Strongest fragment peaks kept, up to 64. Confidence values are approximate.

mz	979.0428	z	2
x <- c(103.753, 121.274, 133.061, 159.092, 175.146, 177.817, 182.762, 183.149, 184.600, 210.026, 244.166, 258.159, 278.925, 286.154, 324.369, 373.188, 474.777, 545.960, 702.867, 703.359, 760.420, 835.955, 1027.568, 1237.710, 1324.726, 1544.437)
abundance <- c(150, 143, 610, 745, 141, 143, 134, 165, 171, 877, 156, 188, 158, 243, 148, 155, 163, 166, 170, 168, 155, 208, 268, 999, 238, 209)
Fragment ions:
| m/z | ion |
|---|---|
| 1237.710 | y12 |
| 1324.726 | y13 +S |
| 286.154 | b2 +WV |
| 373.188 | b3 +S |
| 1027.568 | b9 |
| 258.159 | a2 |
| 159.092 | immonium W |
Best candidate: WVSFLSPLPLSQAVEVGK (90%)
Elemental formula: C93H145N21O25 | Error: -0.5 ppm | Share of listed intensity explained: 40% | Backbone bonds with an ion: 5 of 17 | Protein's organism: Trypanosoma brucei | Observed mass: 1956.071 Da

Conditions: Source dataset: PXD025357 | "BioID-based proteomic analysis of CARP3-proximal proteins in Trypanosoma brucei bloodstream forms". The sample is from Trypanosoma brucei. Recorded for this sample: material: cells; time: bloodstream form. Protein digestion was performed with trypsin. Analysis was carried out on Q Exactive. Processing: isotope clusters collapsed and converted to charge 1; other peaks left as measured.